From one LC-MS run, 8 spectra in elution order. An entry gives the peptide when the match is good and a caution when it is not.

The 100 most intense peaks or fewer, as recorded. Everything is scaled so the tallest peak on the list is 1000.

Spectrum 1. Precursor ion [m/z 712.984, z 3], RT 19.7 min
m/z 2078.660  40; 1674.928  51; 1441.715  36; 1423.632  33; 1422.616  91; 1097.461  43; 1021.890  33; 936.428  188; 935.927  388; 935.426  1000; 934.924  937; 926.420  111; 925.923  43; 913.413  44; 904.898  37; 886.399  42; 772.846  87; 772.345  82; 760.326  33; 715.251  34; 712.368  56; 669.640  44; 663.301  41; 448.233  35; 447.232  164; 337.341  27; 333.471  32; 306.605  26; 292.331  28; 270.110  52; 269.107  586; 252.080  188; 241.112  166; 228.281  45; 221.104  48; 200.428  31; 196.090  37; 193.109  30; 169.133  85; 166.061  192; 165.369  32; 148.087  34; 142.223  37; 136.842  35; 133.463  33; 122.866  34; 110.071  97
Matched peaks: y4 = 447.23, y15²⁺ = 772.35, y17²⁺ +VE = 886.40, y18²⁺ +P = 934.92, b2 +MH = 269.11, y18-H2O²⁺ = 925.92, y18-NH3²⁺ = 926.42, a2 = 241.11, H immonium = 110.07, b2 M+1 = 270.11, y4 M+1 = 448.23, y15²⁺ M+1 = 772.85, y18²⁺ M+1 = 935.43, y18²⁺ M+2 = 935.93, y18²⁺ M+3 = 936.43
Best candidate: MHPVEGIC(cam)SSGTPVTDSQGR + a sodium ion in place of a proton (+21.982 Da) (site open) (prob. 40%); alternatively something else (prob. 60%)

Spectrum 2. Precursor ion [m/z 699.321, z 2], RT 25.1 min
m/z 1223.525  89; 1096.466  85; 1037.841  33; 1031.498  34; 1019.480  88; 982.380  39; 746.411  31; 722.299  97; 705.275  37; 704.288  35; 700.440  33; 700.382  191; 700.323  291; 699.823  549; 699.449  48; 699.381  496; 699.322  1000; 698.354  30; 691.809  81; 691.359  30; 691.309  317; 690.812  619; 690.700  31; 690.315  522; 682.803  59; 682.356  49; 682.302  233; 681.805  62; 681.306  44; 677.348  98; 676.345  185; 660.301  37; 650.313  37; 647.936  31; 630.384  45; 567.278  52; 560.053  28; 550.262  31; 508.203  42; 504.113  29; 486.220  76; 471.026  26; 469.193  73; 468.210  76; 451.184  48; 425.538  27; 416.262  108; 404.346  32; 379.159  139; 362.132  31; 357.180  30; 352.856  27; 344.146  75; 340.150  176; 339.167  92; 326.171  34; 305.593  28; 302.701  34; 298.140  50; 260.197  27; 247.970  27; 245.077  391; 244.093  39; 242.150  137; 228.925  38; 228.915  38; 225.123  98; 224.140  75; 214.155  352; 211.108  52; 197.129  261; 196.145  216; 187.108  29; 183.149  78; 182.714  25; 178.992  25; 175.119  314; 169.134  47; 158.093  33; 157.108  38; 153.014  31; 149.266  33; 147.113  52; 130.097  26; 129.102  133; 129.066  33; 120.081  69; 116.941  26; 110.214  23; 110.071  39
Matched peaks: y1 +R = 175.12, y3 +LQ = 416.26, y5 +ME = 676.35, y8 +EVD = 1019.48, b2 +QI = 242.15, b3 +D(na) = 379.16, b4 +E = 508.20, b6 +VD = 722.30, b8 +ME = 982.38, b10 +LQ = 1223.53, y1-H2O = 157.11, y1-NH3 = 158.09, b2-H2O = 224.14, b2-NH3 = 225.12, b3-NH3 = 362.13, b6-H2O = 704.29, b6-NH3 = 705.28, a2 = 214.16, prec-H2O²⁺ = 690.32, prec-NH3²⁺ = 690.81, prec²⁺ = 699.32, int(EVD) = 344.15, y5 M+1 = 677.35, prec-NH3²⁺ M+1 = 691.31, prec-NH3²⁺ M+2 = 691.81, prec²⁺ M+1 = 699.82, prec²⁺ M+2 = 700.32
Best candidate: QIDEVDMELQR plus a sodium ion in place of a proton (+21.982 Da), site not determined (prob. 90%)

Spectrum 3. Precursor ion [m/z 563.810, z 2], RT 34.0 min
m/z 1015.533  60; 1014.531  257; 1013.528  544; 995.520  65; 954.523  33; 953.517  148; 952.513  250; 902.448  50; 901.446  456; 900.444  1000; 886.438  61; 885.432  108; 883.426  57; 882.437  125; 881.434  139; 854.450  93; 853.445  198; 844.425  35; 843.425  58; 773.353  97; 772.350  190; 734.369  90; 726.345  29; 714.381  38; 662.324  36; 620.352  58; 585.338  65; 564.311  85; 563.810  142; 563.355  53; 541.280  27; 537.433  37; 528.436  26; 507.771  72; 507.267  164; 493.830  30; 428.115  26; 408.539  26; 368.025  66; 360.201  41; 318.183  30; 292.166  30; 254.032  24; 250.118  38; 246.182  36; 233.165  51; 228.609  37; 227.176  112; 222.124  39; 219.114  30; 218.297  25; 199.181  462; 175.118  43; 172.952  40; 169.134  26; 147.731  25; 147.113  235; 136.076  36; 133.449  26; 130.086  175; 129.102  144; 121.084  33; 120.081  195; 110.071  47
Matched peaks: y1 +K = 147.11, y2 +V = 246.18, y6 = 714.38, y7 +E = 843.43, y8 +G = 900.44, y9 +L = 1013.53, y9²⁺ = 507.27, b2 +IL = 227.18, b7 = 734.37, b8 +F = 881.43, y1-H2O = 129.10, y1-NH3 = 130.09, y8-NH3 = 883.43, y9-H2O = 995.52, a2 = 199.18, a8 = 853.45, prec²⁺ = 563.81, int(LGF) = 318.18, F immonium = 120.08, F immonium M+1 = 121.08, y9²⁺ M+1 = 507.77, prec²⁺ M+1 = 564.31, y7 M+1 = 844.43, a8 M+1 = 854.45, b8 M+1 = 882.44, y8 M+1 = 901.45, y8 M+2 = 902.45, y9 M+1 = 1014.53, y9 M+2 = 1015.53
Best candidate: ILGEELGFVK with a sodium ion in place of a proton (+21.982 Da) (unlocalised) (prob. 90%)

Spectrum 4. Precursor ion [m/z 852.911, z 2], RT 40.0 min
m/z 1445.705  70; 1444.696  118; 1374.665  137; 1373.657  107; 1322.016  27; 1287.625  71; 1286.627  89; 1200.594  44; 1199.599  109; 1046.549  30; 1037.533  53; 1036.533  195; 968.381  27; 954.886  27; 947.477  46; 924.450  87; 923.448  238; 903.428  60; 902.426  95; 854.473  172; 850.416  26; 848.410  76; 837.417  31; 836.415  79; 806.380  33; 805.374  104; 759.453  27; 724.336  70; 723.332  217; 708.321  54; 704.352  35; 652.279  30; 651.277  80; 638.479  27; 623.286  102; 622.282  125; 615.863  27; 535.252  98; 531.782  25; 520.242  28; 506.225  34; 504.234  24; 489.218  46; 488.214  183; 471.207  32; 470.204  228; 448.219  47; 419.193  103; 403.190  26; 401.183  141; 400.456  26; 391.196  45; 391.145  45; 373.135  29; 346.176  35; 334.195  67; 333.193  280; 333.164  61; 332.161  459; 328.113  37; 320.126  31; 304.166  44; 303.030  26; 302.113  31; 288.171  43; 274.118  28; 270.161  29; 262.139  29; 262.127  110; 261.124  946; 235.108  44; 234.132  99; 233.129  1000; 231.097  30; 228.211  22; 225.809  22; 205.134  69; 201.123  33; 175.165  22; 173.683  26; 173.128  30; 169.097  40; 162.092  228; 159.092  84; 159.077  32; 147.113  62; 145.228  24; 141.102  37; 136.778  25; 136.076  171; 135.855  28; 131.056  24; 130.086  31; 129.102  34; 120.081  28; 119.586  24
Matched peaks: y1 +K = 147.11, y2 +W = 333.19, y3 +D = 448.22, y4 +S = 535.25, y5 +S = 622.28, y6 +T = 723.33, y7 +L = 836.42, y8 +S = 923.45, y9 +L = 1036.53, y10 +Y = 1199.60, y11 +S = 1286.63, y12 +S = 1373.66, y13 +A = 1444.70, b2 +(+26)-YA = 261.12, b3 +A = 332.16, b4 +S = 419.19, b5 +S = 506.23, y1-H2O = 129.10, y1-NH3 = 130.09, b4-H2O = 401.18, b5-H2O = 488.21, b6-H2O = 651.28, a1 = 162.09, a2 = 233.13, a3 = 304.17, a4 = 391.20, int(AS) = 159.08, int(LS-CO) = 173.13, int(LS) = 201.12, int(DW-CO) = 274.12, int(DW) = 302.11, int(TSSD) = 391.15, Y immonium = 136.08, W immonium = 159.09, a2 M+1 = 234.13, b2 M+1 = 262.13, b3 M+1 = 333.16, y2 M+1 = 334.20, b5-H2O M+1 = 489.22, y5 M+1 = 623.29, b6-H2O M+1 = 652.28, y6 M+1 = 724.34, y7 M+1 = 837.42, y8 M+1 = 924.45, y9 M+1 = 1037.53, y10 M+1 = 1200.59, y11 M+1 = 1287.63, y12 M+1 = 1374.67, y13 M+1 = 1445.71
Best candidate: (+26)-YAASSYLSLTSSDWK (prob. 90%)

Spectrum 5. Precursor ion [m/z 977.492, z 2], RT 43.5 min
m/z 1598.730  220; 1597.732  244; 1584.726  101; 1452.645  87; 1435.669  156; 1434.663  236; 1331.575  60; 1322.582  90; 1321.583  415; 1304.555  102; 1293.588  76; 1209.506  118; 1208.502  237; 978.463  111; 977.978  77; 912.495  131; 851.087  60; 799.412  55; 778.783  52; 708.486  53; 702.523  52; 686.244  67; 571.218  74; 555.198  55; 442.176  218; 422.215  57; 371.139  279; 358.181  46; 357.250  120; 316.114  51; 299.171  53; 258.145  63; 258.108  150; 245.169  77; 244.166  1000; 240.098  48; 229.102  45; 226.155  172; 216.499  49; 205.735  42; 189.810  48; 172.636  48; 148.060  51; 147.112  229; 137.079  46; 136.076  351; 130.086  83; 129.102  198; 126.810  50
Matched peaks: y1 +K = 147.11, y2 +P = 244.17, y3 +I = 357.25, b3 +C(cam)IN(-nh3) = 371.14, b4 +A = 442.18, b5 +E = 571.22, b6 +D = 686.24, b11 = 1208.50, b12 +I = 1321.58, b13 +I = 1434.66, b14 +Y = 1597.73, y1-H2O = 129.10, y1-NH3 = 130.09, y2-H2O = 226.16, b12-NH3 = 1304.56, a12 = 1293.59, int(AED) = 316.11, int(HNGI) = 422.22, Y immonium = 136.08, Y immonium M+1 = 137.08, y2 M+1 = 245.17, b11 M+1 = 1209.51, b12 M+1 = 1322.58, b13 M+1 = 1435.67, b14 M+1 = 1598.73
Best candidate: C(cam)IN(-nh3)AEDITHNGIIYIPK (prob. 70%); alternatively something else (prob. 30%)

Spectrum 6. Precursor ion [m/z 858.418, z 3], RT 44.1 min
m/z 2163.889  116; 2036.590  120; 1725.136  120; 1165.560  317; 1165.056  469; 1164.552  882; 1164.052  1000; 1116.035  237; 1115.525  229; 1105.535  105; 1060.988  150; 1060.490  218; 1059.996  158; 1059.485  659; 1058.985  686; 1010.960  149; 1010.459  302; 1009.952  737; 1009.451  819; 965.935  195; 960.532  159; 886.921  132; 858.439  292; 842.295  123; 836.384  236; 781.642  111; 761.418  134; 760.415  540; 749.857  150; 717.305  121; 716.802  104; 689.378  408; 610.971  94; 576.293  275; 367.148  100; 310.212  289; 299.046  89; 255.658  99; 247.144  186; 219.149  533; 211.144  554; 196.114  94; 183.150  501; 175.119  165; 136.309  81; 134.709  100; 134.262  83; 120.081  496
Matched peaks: y1 +R = 175.12, y5 = 576.29, y6 +L = 689.38, y7 +A = 760.42, y9 +TV = 960.53, y16²⁺ = 836.38, y18²⁺ +C(cam)V = 965.94, y19²⁺ +S = 1009.45, y20²⁺ +V = 1058.99, y21²⁺ +L = 1115.53, y22²⁺ +P = 1164.05, b2 +VF = 247.14, a2 = 219.15, int(PL-CO) = 183.15, int(PL) = 211.14, int(PLV) = 310.21, F immonium = 120.08, y7 M+1 = 761.42, y19²⁺ M+1 = 1009.95, y19²⁺ M+2 = 1010.46, y19²⁺ M+3 = 1010.96, y20²⁺ M+1 = 1059.49, y21²⁺ M+1 = 1116.04, y22²⁺ M+1 = 1164.55, y22²⁺ M+2 = 1165.06, y22²⁺ M+3 = 1165.56
Best candidate: VFPLVSC(cam)VSSPSDESTVALGC(cam)LAR with a sodium ion in place of a proton (+21.982 Da); the site is not settled (prob. 40%); alternatively something else (prob. 60%)

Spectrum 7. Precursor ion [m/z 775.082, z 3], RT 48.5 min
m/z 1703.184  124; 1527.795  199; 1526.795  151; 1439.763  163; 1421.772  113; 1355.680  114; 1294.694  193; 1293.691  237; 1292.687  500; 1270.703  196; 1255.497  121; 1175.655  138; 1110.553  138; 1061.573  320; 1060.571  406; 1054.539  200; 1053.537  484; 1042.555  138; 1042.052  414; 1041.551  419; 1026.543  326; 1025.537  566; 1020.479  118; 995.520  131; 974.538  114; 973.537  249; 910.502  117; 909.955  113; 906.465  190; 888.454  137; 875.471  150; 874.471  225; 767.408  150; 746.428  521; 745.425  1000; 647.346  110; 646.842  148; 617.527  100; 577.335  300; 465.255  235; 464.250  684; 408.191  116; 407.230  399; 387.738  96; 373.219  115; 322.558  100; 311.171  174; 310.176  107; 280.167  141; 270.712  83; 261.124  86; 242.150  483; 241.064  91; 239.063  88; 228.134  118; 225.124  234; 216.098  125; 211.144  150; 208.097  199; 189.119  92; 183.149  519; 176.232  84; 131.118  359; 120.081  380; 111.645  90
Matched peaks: none
Best candidate: not identified

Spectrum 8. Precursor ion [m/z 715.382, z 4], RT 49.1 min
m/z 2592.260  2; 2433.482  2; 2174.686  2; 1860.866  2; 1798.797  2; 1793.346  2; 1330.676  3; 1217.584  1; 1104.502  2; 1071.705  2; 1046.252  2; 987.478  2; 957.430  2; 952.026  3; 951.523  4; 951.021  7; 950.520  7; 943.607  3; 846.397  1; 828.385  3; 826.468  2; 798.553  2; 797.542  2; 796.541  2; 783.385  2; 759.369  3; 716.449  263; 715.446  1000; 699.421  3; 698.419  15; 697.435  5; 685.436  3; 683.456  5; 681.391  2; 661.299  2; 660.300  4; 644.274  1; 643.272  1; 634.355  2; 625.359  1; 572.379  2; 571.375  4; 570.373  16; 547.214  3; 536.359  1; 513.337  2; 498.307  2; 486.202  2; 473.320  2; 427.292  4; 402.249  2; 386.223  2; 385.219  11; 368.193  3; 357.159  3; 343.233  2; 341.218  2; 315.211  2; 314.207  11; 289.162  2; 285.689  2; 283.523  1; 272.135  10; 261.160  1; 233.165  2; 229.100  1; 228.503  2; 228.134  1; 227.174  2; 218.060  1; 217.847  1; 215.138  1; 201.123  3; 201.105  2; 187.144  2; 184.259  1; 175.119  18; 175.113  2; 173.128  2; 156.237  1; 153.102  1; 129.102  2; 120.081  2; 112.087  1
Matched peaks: y1 +R = 175.12, y4 +GLK = 473.32, y5 +P = 570.37, y5²⁺ = 285.69, y6 +I = 683.46, y7 +I = 796.54, y8 +F = 943.61, y9 +K = 1071.71, y9²⁺ = 536.36, y16²⁺ = 950.52, b5 = 547.21, b6 +L = 660.30, b7 +V = 759.37, b8 +S = 846.40, b6-NH3 = 643.27, b8-H2O = 828.39, int(PMQ) = 357.16, int(PMQE) = 486.20, R-NH3 immonium = 112.09, F immonium = 120.08, y5 M+1 = 571.38, y5 M+2 = 572.38, b6 M+1 = 661.30, y7 M+1 = 797.54, y16²⁺ M+1 = 951.02, y16²⁺ M+2 = 951.52, y16²⁺ M+3 = 952.03
Best candidate: NPN(deam)GYLVSIPMQELDDKFIIPGLKR (prob. 85%); alternatively N(deam)PNGYLVSIPMQELDDKFIIPGLKR (prob. 15%)
Localization is not certain.

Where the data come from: Protein digestion was performed with trypsin. MS/MS acquired on Q Exactive.